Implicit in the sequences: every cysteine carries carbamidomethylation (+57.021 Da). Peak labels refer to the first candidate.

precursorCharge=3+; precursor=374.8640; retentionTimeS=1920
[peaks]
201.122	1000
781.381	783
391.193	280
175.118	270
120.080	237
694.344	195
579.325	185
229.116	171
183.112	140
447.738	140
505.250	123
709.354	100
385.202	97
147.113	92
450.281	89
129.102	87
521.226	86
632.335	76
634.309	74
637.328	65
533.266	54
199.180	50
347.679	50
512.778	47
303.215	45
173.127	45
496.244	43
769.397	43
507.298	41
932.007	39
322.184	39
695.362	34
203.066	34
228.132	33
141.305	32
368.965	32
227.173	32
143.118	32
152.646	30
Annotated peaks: 201.122 (a2), 781.381 (y6), 391.193 (y6²⁺), 175.118 (y1), 120.080 (imm. F), 694.344 (y5), 579.325 (y4), 229.116 (b2), 447.738 (y7²⁺), 505.250 (y8²⁺), 450.281 (y3), 347.679 (y5²⁺), 303.215 (y2), 496.244 (y8-H2O²⁺), 203.066 (internal SD)
Assignment: LDISDEFKR
Assignment confidence: 99%
Competing matches: none in contention
Mods: none
Precursor mass error: -1.3 ppm
Bonds covered: 8 of 8
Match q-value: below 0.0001
Precursor neutral mass: 1121.570 Da

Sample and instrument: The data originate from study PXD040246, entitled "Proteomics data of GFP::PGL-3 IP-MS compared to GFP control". The sample was prepared from Caenorhabditis elegans. Sample conditions: material: embryos; treatment: heat stress (26 °C); extract: GFP-Trap immunoprecipitation. Digested with trypsin. MS/MS on Orbitrap Exploris 480, fragmentation by HCD.